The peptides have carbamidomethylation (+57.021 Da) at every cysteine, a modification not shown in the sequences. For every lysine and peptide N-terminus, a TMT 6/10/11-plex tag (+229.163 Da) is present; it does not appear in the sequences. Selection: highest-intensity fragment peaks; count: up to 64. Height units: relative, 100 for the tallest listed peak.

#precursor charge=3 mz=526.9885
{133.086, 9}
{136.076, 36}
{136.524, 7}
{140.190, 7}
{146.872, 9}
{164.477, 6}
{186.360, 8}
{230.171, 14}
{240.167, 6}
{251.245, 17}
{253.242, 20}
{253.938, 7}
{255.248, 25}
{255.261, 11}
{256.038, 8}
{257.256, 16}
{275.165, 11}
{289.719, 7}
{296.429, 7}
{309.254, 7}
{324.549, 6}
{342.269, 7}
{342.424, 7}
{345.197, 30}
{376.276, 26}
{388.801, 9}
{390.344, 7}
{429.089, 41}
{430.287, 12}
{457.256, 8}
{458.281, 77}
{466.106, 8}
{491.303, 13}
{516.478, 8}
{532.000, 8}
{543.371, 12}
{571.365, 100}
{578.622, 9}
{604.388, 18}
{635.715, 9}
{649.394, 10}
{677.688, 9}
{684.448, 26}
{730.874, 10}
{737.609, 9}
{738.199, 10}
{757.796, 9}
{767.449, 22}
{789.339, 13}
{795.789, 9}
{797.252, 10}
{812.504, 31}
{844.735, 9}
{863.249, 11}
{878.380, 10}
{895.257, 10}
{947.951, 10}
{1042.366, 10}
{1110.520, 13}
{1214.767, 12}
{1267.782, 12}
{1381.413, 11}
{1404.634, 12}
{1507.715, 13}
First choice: DIIIQYLDK
Estimated confidence: 99%
Explained intensity: 44% | From protein: Zgc:162396 (A0A3Q2EH43) | Protein positions: 28-36 | Species: Cyprinodon variegatus | Precursor neutral mass: 1577.944 Da
Explained peaks:
376.276 y1
491.303 y2
604.388 y3
767.449 y4
345.197 b1
458.281 b2
571.365 b3
684.448 b4
812.504 b5
430.287 a2
543.371 a3
136.076 immonium Y
230.171 cleaved tag

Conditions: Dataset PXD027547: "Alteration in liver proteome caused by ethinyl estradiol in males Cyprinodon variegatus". Source species: Cyprinodon variegatus. The sample: run type: fraction series; material: liver; sex: male; TMT mix: 5 ethinyl estradiol 100 ng/L pools and 5 solvent control (DMSO) pools; time: 7 days exposure. The proteins were cleaved with trypsin. Analysis was carried out on LTQ Orbitrap Elite.